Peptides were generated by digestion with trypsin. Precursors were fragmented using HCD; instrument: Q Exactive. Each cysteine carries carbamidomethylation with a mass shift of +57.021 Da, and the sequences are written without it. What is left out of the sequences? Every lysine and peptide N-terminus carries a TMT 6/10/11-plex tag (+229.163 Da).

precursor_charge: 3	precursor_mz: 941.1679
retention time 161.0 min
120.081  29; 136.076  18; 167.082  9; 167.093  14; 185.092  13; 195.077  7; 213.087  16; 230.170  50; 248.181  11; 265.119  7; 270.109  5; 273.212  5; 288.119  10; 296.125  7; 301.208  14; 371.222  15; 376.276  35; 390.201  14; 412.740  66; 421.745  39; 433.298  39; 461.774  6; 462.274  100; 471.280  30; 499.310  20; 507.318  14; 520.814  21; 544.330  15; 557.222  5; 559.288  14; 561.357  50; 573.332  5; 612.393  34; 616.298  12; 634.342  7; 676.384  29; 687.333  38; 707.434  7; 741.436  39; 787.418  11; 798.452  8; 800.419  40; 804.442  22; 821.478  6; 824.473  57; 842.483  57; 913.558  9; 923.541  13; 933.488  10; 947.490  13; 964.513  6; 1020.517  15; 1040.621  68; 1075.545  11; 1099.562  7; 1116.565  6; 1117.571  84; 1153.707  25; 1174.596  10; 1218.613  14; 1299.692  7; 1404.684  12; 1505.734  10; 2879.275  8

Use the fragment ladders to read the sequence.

The precursor, m/z 941.1679 with charge state 3+, has neutral mass 2820.482 Da.

Here is the y series, read from the C-terminus and starting from water plus a proton (19.018):
y1 376.276: +357.258 = K(+229.16)
y2 433.298: +57.022 = G
y3 561.357: +128.059 = Q
y4 676.384: +115.027 = D
y5 804.442: +128.058 = Q
y6 933.488: +129.046 = E
y7 1020.517: +87.029 = S
y8 1117.571: +97.054 = P
y9 1218.613: +101.042 = T
y ion 1404.684: +186.071 = possibly W, or A + D, or E + G
y ion 1505.734: +101.050 = T
From the final y ion to the full peptide (MH+): 1315.76 = an open gap

b ladder (N-terminus first), start = proton (1.007):
b1 301.208: +300.201 = A with the terminal +229.16
b3 499.310: +198.102 = possibly P + T
b4 612.393: +113.083 = L/I
b5 741.436: +129.043 = E
b6 842.483: +101.047 = T
b8 1040.621: +198.138 = maybe V + V
b9 1153.707: +113.086 = L/I

From b 1153.707, y 1505.734 and the neutral mass: 163.06 = Y

Together the steps give A(198.102 Da)LET(198.138 Da)LYT(186.071 Da)TPSEQDQGK, with each open stretch written as its mass. Leu and Ile weigh the same, so both are written L.

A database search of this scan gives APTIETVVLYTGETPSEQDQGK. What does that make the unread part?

198.102 Da is PT, whose residues add up to 198.100.
198.138 Da is VV, whose residues add up to 198.137.
186.071 Da is GE, whose residues add up to 186.064.
Peptide mass: 2820.480 Da (calculated).

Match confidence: firm, 99%
Annotation: 376.276 y1 | 433.298 y2 | 561.357 y3 | 676.384 y4 | 804.442 y5 | 933.488 y6 | 1020.517 y7 | 1117.571 y8 | 559.288 y8 2+ | 1218.613 y9 | 1404.684 y11 | 1505.734 y12 | 301.208 b1 | 499.310 b3 | 612.393 b4 | 741.436 b5 | 842.483 b6 | 1040.621 b8 | 1153.707 b9 | 544.330 y3-NH3 | 787.418 y5-NH3 | 1099.562 y8-H2O | 824.473 b6-H2O | 923.541 b7-H2O | 273.212 a1 | 167.082 PS-H2O internal | 185.092 PS internal | 265.119 YT internal | 270.109 TGE-H2O internal | 288.119 TGE internal | 557.222 PSEQD internal | 136.076 imm(Y) | 230.170 whole tag